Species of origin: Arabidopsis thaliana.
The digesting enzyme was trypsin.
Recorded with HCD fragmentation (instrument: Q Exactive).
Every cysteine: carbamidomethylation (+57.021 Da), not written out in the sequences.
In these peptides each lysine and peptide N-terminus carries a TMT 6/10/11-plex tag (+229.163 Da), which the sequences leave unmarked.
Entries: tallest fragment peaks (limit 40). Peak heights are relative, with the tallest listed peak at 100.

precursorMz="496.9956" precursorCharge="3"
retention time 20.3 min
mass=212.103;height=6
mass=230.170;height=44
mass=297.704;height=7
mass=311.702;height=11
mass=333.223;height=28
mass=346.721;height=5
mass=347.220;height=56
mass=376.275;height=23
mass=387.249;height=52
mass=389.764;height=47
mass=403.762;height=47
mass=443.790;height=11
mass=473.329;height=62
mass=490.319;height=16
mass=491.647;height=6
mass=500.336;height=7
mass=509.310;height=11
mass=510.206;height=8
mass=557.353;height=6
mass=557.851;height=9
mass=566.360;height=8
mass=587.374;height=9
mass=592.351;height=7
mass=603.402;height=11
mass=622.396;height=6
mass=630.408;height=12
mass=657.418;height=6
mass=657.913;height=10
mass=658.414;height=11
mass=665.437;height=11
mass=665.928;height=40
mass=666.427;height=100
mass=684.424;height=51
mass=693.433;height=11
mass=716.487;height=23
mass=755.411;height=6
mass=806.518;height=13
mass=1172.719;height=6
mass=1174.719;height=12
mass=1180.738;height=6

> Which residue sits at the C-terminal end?
K, that is, lysine.

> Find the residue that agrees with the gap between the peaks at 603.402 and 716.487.
The gap amounts to 113.085; the matching residue is leucine or isoleucine (L/I) at residue mass 113.084.

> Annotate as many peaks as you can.
y(1) = 376.275, y(2) = 490.319, y(3) = 603.402, y(4) = 716.487, b(3)(2+) = 387.249, b(4)(2+) = 443.790, b(5)(2+) = 500.336, b(6)(2+) = 557.353, cleaved tag = 230.170

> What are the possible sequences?
1. AKDLLNK	almost certain, 98%